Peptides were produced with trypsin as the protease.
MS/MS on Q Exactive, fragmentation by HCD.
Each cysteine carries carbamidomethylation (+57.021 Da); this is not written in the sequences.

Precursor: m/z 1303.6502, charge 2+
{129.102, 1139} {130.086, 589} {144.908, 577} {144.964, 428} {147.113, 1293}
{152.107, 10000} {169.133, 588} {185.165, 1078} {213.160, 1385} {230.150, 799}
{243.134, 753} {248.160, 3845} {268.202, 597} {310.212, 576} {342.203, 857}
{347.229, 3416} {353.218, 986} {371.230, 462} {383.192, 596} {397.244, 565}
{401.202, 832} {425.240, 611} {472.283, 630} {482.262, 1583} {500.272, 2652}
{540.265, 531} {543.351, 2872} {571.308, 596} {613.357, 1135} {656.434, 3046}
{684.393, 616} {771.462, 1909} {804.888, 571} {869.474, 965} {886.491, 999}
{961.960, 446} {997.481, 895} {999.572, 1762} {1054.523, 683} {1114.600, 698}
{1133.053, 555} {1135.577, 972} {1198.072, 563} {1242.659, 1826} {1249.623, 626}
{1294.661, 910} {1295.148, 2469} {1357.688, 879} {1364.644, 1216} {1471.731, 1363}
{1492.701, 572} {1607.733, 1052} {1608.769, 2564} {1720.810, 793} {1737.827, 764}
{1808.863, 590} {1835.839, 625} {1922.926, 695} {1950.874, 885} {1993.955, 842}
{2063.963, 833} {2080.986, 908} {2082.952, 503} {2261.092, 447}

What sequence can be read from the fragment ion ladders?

With a charge of 2+, the precursor at m/z 1303.6502 amounts to 2605.286 Da as a neutral molecule.

We read the y series from the C-terminus, starting from water plus a proton (19.018):
y1 147.113: +128.095 = K
y2 248.160: +101.047 = T
y3 347.229: +99.069 = V
y? 543.351: +196.122 = a gap consistent with P + V
y? 656.434: +113.083 = L/I
y? 771.462: +115.028 = D
y? 886.491: +115.029 = D
y? 999.572: +113.081 = L/I
y? 1114.600: +115.028 = D
y? 1242.659: +128.059 = a gap consistent with Q, or A + G
y? 1357.688: +115.029 = D
y? 1471.731: +114.043 = N
y? 1737.827: +266.096 = a gap consistent with E + H
y? 1808.863: +71.036 = A
y? 1922.926: +114.063 = N
y? 1993.955: +71.029 = A
From: last y ion; to: whole peptide (MH+); difference: 612.34 = a gap (residues unknown)

Stepping through the b ions from the N-terminus, beginning from a proton (1.007):
b2 213.160: +212.153 = a gap consistent with L/I + V
b3 342.203: +129.043 = E
b5 500.272: +158.069 = a gap consistent with A + S, or G + T
b6 613.357: +113.085 = L/I
b7 684.393: +71.036 = A
b9 869.474: +185.081 = a gap consistent with A + N, or G + Q
b11 1135.577: +266.103 = a gap consistent with E + H
b12 1249.623: +114.046 = N
b13 1364.644: +115.021 = D
b? 1492.701: +128.057 = a gap consistent with Q, or A + G
b? 1607.733: +115.032 = D
b? 1720.810: +113.077 = L/I
b? 1835.839: +115.029 = D
b? 1950.874: +115.035 = D
b? 2063.963: +113.089 = L/I

Combined: [212.153 Da]E[158.069 Da]LANA[266.103 Da]ND[128.057 Da]DLDDL[196.122 Da]VTK. These steps give only the mass of each gap. Each L may be isoleucine.

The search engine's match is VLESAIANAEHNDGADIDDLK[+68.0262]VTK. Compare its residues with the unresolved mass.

The gap of 212.153 is VL, calculated 212.152.
The gap of 158.069 is SA, calculated 158.069.
The gap of 266.103 is EH, calculated 266.102.
The gap of 128.057 is GA, calculated 128.059.
The gap of 196.122 is K[+68.0262], calculated 196.121.
Peptide mass: 2605.287 Da (calculated).

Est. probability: 0.99
Identified fragments: y(1) = 147.113 | y(2) = 248.160 | y(3) = 347.229 | y(4) = 543.351 | y(5) = 656.434 | y(6) = 771.462 | y(7) = 886.491 | y(8) = 999.572 | y(9) = 1114.600 | y(11) = 1242.659 | y(12) = 1357.688 | y(13) = 1471.731 | y(15) = 1737.827 | y(16) = 1808.863 | y(17) = 1922.926 | y(17) 2+ = 961.960 | y(18) = 1993.955 | y(18) 2+ = 997.481 | y(21) 2+ = 1133.053 | b(2) = 213.160 | b(3) = 342.203 | b(5) = 500.272 | b(6) = 613.357 | b(7) = 684.393 | b(9) = 869.474 | b(11) = 1135.577 | b(12) = 1249.623 | b(13) = 1364.644 | b(15) = 1492.701 | b(16) = 1607.733 | b(17) = 1720.810 | b(18) = 1835.839 | b(19) = 1950.874 | b(20) = 2063.963 | y(1)-H2O = 129.102 | y(1)-NH3 = 130.086 | y(2)-H2O = 230.150 | b(5)-H2O = 482.262 | a(2) = 185.165 | p-NH3 2+ = 1295.148 | internal-LE = 243.134 | internal-LK[+68.0262] = 310.212 | internal-K[+68.0262]VT = 397.244 | internal-LESA = 401.202 | internal-DLK[+68.0262] = 425.240 | internal-DDLK[+68.0262] = 540.265